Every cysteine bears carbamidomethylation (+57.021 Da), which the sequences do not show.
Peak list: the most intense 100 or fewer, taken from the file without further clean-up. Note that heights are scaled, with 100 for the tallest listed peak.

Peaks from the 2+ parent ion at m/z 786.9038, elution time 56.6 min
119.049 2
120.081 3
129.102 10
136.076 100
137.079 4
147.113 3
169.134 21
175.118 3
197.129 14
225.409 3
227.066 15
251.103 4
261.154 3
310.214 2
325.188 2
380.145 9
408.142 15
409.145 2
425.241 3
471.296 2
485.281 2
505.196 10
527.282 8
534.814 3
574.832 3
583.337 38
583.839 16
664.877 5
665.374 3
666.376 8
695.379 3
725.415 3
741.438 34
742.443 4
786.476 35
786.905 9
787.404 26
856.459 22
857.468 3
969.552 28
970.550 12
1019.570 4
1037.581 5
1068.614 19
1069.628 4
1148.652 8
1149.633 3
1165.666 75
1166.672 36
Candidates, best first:
1. [+42.0106]-SDYPVLDNRPINK | 99%
Molecular formula: C69H109N19O23 | Cleavages seen: 9 of 12 | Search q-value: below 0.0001 | Protein match: SAP domain-containing protein (LOC101245055, A0A3Q7G7U1) | Species: Solanum lycopersicum | Precursor neutral mass: 1571.793 Da | Order taken from the database: S1-D2, N8-R9, P10-I11
What each peak is:
m/z 129.102: y1-H2O
m/z 136.076: imm Y
m/z 137.079: imm Y isotope
m/z 147.113: y1
m/z 169.134: PV-CO internal
m/z 197.129: PV internal
m/z 227.066: b2-H2O
m/z 261.154: y2
m/z 310.214: PVL internal
m/z 325.188: PIN internal
m/z 380.145: a3
m/z 408.142: b3
m/z 409.145: b3 isotope
m/z 425.241: PVLD internal
m/z 471.296: y4
m/z 485.281: y8 2+
m/z 505.196: b4
m/z 534.814: y9 2+
m/z 574.832: y10-NH3 2+
m/z 583.337: y10 2+
m/z 583.839: y10 2+ isotope
m/z 664.877: y11 2+
m/z 665.374: y11 2+ isotope
m/z 741.438: y6
m/z 742.443: y6 isotope
m/z 786.905: precursor 2+
m/z 856.459: y7
m/z 857.468: y7 isotope
m/z 969.552: y8
m/z 970.550: y8 isotope
m/z 1068.614: y9
m/z 1148.652: y10-NH3
m/z 1165.666: y10
m/z 1166.672: y10 isotope

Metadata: The origin of the sample is Solanum lycopersicum. Sample details: strain: Micro-Tom; material: stamens from 10 mm floral buds. Peptides were produced with trypsin as the protease. Analysis was carried out on Q Exactive.